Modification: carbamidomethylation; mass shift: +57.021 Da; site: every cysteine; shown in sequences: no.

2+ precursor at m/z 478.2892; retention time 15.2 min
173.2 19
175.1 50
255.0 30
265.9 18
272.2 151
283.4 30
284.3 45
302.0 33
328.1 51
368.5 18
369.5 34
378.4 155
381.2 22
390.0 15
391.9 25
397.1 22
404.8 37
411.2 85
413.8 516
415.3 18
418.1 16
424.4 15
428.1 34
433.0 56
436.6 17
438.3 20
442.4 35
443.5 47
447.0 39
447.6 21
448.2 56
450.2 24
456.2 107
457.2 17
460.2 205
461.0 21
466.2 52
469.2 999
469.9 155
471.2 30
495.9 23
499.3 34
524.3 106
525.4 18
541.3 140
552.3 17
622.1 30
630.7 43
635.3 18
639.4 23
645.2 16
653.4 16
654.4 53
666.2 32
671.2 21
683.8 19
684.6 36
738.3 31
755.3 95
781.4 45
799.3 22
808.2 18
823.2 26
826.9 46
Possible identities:
#1 EATLIRPR (confident)
Modifications: none; Chemical formula: C41H74N14O12; Monoisotopic mass: 954.5611 Da; Error: +2.9 ppm; Bonds covered: 6 of 7; From protein: Citrate synthase (C8U37_101224, A0A2T5IRC6); Protein positions: 350-357; Species: Trichococcus patagoniensis; Residues whose order the peaks leave open: I5-R6
Marked peaks:
* 175.1 = y1
* 272.2 = y2
* 541.3 = y4
* 654.4 = y5
* 755.3 = y6
* 378.4 = y6²⁺
* 413.8 = y7²⁺
* 302.0 = b3
* 684.6 = b6
* 781.4 = b7
* 411.2 = y3-NH3
* 524.3 = y4-NH3
* 469.2 = precursor-H2O²⁺
* 525.4 = y4-NH3 13C

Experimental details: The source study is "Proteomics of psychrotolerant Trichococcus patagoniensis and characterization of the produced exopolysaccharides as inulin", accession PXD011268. Taxonomy: Trichococcus patagoniensis. Experimental condition: strain: DSM 18806T; material: cells; treatment: growth at 30 °C; extract: French press lysate, in-gel tryptic digest; fraction: gel slice b. Peptides were generated by digestion with trypsin. Precursors were fragmented using CID; instrument: LTQ Orbitrap. MS2 resolution: low (0.5 m/z tolerance).